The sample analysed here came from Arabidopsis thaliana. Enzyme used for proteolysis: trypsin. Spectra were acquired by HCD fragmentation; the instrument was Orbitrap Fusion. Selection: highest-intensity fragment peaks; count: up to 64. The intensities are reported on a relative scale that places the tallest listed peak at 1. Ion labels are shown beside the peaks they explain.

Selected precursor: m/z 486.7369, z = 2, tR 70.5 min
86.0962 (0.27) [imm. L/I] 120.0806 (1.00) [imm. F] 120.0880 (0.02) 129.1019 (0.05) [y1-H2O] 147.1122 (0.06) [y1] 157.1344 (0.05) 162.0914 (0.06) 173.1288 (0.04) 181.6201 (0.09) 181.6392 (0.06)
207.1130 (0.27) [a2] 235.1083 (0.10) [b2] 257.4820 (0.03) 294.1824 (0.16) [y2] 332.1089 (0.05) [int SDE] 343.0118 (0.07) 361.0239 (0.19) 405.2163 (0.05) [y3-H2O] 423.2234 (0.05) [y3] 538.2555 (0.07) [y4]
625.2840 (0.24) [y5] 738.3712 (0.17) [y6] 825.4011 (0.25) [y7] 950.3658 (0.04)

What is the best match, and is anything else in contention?
FSLSDEFK, 0.99

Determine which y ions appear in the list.
y1, y2, y3, y4, y5, y6 and y7.